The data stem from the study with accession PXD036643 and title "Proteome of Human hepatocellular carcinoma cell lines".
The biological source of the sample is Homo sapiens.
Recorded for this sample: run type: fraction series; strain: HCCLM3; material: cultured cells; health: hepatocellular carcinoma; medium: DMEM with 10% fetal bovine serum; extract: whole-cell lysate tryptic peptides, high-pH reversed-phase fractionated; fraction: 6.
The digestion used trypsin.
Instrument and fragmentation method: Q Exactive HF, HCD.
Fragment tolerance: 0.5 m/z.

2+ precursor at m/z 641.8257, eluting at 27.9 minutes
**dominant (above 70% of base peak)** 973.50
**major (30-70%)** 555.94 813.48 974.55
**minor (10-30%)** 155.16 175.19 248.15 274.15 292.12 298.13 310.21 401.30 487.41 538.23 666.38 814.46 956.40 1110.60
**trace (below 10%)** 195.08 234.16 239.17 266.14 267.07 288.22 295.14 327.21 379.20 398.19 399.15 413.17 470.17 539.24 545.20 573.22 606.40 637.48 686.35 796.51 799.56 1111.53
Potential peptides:
1) ATHC[Carbamidomethyl]FQHLLR	0.99
Calculated mass: 1281.6401 Da; Error: -2.5 ppm; Backbone bonds with an ion: 9 of 9; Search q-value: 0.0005; Species: Homo sapiens; Measured neutral mass: 1281.637 Da; Peptide ends: one end was not made by the enzyme; Residues the ladder does not order: none
Assigned peaks:
175.19 y1
288.22 y2
401.30 y3
538.23 y4
666.38 y5
813.48 y6
973.50 y7
487.41 y7^2
1110.60 y8
555.94 y8^2
606.40 y9^2
310.21 b3
470.17 b4
796.51 y6-NH3
956.40 y7-NH3
155.16 b2-H2O
292.12 b3-H2O
539.24 y4 13C
814.46 y6 13C
974.55 y7 13C
1111.53 y8 13C